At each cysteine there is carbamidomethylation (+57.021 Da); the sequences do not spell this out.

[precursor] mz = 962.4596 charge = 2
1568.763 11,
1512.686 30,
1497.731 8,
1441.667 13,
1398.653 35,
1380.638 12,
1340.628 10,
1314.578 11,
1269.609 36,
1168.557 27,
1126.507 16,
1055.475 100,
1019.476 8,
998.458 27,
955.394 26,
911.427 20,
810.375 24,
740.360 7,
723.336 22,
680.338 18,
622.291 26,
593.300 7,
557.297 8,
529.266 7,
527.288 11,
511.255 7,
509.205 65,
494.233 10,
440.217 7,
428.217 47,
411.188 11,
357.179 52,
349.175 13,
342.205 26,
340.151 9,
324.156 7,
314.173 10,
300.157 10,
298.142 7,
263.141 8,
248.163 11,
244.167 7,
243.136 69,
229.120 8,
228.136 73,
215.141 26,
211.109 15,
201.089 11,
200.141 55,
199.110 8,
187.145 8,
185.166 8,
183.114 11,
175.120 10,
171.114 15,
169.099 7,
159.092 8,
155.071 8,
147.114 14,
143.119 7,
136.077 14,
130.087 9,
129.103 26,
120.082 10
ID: LEVAPTSTAVCDSVMDTK
Estimated confidence: good
Bond coverage: 8 of 17 | Protein match: Centrosome-associated protein 350 (CEP350, Q5VT06) | Position in protein: 48-65 | Species: Homo sapiens | Order not shown by the fragments: L1-E2, A4-V10, C11-D12, M15-D16
Explained peaks: [(129.10, "y1-H2O"), (130.09, "y1-NH3"), (147.11, "y1"), (215.14, "a2"), (243.14, "b2"), (248.16, "y2"), (342.21, "b3"), (494.23, "y4"), (593.30, "y5"), (680.34, "y6"), (955.39, "y8")]

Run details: The specimen is from Homo sapiens. Sample conditions: strain: Jurkat clone E6-1; material: cells; medium: RPMI-1640 with 10% FBS. The proteins were cleaved with trypsin. The instrument in this experiment was Q Exactive. These are deconvoluted peaks, so an ion of higher charge, the precursor included, can appear at its 1+ m/z.